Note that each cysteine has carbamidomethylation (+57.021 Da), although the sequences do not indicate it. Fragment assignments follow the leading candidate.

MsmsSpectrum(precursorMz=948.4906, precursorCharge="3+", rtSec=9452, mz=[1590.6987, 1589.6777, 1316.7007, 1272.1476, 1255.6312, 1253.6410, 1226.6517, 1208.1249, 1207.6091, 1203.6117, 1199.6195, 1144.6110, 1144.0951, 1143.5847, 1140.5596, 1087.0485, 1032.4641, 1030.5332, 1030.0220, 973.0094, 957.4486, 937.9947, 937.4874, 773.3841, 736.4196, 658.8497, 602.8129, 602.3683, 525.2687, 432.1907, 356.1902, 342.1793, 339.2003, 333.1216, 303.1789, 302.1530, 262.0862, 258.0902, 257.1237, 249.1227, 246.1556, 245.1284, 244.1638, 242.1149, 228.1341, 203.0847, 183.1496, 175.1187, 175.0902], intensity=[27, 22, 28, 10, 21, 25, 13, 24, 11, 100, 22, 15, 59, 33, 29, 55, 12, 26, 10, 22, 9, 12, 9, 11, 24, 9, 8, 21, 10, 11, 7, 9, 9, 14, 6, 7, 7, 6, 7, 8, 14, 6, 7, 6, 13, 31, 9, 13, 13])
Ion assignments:
y21++ isotope 1144.0951
y20++ 1087.0485
y21++ 1143.5847
b2+ 203.0847
y13++ 736.4196
y18++ 973.0094
y5+ 602.3683
y1+ 175.1187
a2+ 175.0902
y17++ isotope 937.9947
y22++ 1207.6091
y19++ 1030.0220
y17++ 937.4874
internal NAA 257.1237
internal VQQ 356.1902
b3+ 302.1530
Peptide call: AMVQQINNAAESDGARPIIFDTIVNR (90%)
PTMs: none
Chemical formula: C121H199N37O40S
Monoisotopic mass: 2842.4396 Da
Error: +3.7 ppm
Share of listed intensity explained: 38%
Bonds covered: 11 of 25
Protein: Putative phosphoenolpyruvate synthase regulatory protein (PA1769, Q9I2X0)
Residues: 50-75
Taxon: Pseudomonas aeruginosa
Residues whose order the peaks leave open: A1-M2, A10-D13, G14-D21, T22-N25

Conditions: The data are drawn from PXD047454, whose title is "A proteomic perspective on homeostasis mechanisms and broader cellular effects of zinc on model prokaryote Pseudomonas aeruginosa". Organism: Pseudomonas aeruginosa PAO1. Recorded for this sample: material: cells; medium: M9 minimal medium; time: 16 h (mid-log phase). Proteolysis was carried out with trypsin. Analysis was carried out on Q Exactive.